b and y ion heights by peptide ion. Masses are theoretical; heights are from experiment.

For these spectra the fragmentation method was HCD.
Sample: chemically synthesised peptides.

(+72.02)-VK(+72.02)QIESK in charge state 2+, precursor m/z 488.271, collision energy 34
147.113 54 y1
172.097 23 b1
234.145 94 y2
363.187 47 y3
372.213 41 b2
402.727 18 y6^2+
476.271 57 y4
500.271 5 b3
604.330 69 y5
742.398 3 b5
804.446 100 y6

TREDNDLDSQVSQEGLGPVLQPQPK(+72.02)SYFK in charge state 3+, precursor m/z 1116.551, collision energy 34
147.113 21 y1
480.207 12 b8^2+
544.277 13 y4
731.295 14 b6
841.445 69 y6
844.380 17 b7
959.406 32 b8
1066.557 100 y8
1174.497 26 b10
1273.566 26 b11
1503.821 22 y12
1674.720 11 b15

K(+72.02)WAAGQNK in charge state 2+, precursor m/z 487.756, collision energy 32
147.113 6 y1
259.140 1 y5^2+
261.156 17 y2
357.682 1 b6^2+
387.203 26 b2
387.698 1 y7^2+
389.214 2 y3
446.236 18 y4
458.240 16 b3
517.273 33 y5
529.277 2 b4
586.298 4 b5
588.310 100 y6
714.357 1 b6
774.389 24 y7
828.400 2 b7

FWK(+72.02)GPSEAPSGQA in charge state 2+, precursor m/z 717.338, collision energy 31
218.114 12 y2
275.135 12 y3
334.155 23 b2
362.167 12 y4
459.220 100 y5
488.232 7 b8^2+
530.257 30 y6
534.271 21 b3
580.275 1 b10^2+
591.293 13 b4
659.299 7 y7
688.345 10 b5
775.377 22 b6
843.384 4 y9
900.406 1 y10
904.420 20 b7
975.457 25 b8
1100.522 1 y11
1159.542 4 b10
1216.563 1 b11